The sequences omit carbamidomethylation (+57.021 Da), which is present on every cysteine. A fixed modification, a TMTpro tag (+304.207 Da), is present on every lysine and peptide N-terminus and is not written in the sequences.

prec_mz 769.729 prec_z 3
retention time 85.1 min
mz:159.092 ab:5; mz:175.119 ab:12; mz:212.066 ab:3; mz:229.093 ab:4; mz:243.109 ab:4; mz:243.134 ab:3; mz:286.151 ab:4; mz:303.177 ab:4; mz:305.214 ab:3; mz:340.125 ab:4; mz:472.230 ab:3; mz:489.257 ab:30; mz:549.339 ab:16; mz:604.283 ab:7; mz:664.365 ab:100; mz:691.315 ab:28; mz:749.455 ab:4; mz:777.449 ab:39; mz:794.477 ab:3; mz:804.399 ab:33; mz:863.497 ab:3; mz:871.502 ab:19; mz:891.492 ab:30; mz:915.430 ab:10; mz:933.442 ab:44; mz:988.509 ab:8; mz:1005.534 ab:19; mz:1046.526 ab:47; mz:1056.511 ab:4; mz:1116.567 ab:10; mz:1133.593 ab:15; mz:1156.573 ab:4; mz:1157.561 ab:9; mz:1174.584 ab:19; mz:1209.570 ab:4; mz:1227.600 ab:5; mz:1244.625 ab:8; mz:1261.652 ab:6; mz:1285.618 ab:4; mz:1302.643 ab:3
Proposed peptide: MLDINNQQLELSDWQR (99%)
Modified residues: only the fixed ones
Molecular formula: C93[13C]7H160N26[15N]2O32S
Share of listed intensity explained: 93%
Cleavages seen: 14 of 15
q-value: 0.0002
Protein match: Agrin (Agrn, P25304)
Residues: 1413-1428
Observed mass: 2306.165 Da
Order taken from the database: M1-L2
Fragment matches:
- W immonium, 159.092
- y1, 175.119
- internal-NN, 229.093
- internal-NQ, 243.109
- internal-LE, 243.134
- y2-NH3, 286.151
- y2, 303.177
- whole tag, 305.214
- y3-NH3, 472.230
- y3, 489.257
- b2, 549.339
- y4, 604.283
- b3, 664.365
- y5, 691.315
- a4, 749.455
- b4, 777.449
- y6, 804.399
- a5, 863.497
- b5, 891.492
- y7-H2O, 915.430
- y7, 933.442
- b6-NH3, 988.509
- b6, 1005.534
- y8, 1046.526
- b7-NH3, 1116.567
- b7, 1133.593
- y9-H2O, 1156.573
- y9-NH3, 1157.561
- y9, 1174.584
- b8-NH3, 1244.625
- b8, 1261.652
- y10-NH3, 1285.618
- y10, 1302.643

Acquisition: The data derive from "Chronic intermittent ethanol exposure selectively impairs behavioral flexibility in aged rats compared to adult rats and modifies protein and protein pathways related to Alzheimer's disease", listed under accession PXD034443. This sample is of Rattus norvegicus origin. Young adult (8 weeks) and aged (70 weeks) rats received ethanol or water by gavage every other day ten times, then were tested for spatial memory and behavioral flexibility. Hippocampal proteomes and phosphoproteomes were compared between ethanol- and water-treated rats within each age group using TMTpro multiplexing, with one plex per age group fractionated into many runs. Experimental condition: material: hippocampus; time: aged (70 weeks old at start); tmt mix: ethanol gavage and water gavage rats; fraction: 24. Digestion: trypsin. Instrument of acquisition: Q Exactive HF.